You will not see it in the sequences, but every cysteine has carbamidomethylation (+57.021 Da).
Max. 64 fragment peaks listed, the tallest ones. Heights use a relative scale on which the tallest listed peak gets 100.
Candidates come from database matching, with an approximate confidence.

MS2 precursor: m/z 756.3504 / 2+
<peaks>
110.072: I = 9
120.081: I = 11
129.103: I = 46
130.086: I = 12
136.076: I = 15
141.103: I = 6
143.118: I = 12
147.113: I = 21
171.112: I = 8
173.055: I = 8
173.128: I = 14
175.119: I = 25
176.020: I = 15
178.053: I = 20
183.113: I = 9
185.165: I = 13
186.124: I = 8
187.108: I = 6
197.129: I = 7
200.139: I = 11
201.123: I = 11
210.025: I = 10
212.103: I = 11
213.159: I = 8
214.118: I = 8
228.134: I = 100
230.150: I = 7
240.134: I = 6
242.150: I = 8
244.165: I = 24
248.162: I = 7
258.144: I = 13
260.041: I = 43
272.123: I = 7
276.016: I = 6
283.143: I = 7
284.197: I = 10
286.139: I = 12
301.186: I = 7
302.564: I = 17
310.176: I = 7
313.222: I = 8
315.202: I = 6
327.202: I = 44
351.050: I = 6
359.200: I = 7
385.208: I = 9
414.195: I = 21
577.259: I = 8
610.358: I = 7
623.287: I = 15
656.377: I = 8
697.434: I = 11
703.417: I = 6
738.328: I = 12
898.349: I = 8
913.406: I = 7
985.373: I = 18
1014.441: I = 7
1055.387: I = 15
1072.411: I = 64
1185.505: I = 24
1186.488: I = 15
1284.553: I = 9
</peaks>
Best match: LNVISSCDYNGRN
ID confidence: 99%
Chemical formula: C61H98N20O23S | Calculated monoisotopic mass: 1510.6834 Da | Mass error: +1.9 ppm | Intensity explained: 36% | Backbone bonds with an ion: 7 of 12 | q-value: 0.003 | Protein: PH domain-containing protein (GEV33_004640, A0A8J6HR49) | Protein's organism: Tenebrio molitor | Order not fixed by the main ion series: L1-N2, Y9-N13
Explained peaks: y5 = 623.287, y6 = 738.328, y7 = 898.349, y8 = 985.373, y9 = 1072.411, y10 = 1185.505, y11 = 1284.553, b2 = 228.134, b3 = 327.202, y9-17 = 1055.387, b3-17 = 310.176, a2 = 200.139, imm. Y = 136.076

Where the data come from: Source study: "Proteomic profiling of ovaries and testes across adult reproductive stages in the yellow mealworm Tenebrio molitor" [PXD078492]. The specimen is from Tenebrio molitor. Recorded for this sample: material: ovary; time: 1 days post-eclosion. For digestion, trypsin was used. These are HCD spectra acquired on Q Exactive HF.